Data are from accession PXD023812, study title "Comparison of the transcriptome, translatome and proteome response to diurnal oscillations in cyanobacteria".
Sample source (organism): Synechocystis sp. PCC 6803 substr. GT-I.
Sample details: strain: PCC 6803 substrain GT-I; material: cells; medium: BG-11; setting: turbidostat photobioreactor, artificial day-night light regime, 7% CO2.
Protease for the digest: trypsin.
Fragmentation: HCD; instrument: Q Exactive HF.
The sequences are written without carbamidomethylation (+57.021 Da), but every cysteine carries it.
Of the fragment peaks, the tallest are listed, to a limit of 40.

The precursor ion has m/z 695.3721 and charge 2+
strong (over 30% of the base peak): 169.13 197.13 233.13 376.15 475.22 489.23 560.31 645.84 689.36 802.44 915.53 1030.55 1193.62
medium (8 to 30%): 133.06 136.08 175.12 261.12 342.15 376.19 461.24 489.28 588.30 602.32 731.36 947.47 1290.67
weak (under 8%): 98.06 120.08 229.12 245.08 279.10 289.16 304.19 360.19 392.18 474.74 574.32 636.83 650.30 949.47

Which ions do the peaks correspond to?
mz,ion
175.12,y1
289.16,y2
376.19,y3
489.28,y4
560.31,y5
689.36,y6
802.44,y7
915.53,y8
1030.55,y9
1193.62,y10
1290.67,y11
645.84,y11++
197.13,b2
360.19,b3
475.22,b4
588.30,b5
636.83,y11-H2O++
169.13,a2
229.12,int(DI)
233.13,int(PY-CO)
261.12,int(PY)
279.10,int(YD)
376.15,int(PYD)
392.18,int(YDI)
489.23,int(PYDI)
602.32,int(PYDIL)
731.36,int(PYDILE)
136.08,Y immonium

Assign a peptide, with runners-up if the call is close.
VPYDILEAISNR
P(correct): 0.99
Alternative assignments: nothing close

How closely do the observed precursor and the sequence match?
A theoretical m/z of 695.3723 puts the error at -0.2 ppm.

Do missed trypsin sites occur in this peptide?
The peptide contains none.

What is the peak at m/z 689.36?
The peak at m/z 689.36 comes from y6, that is, the last 6 residues (EAISNR), charge 1+.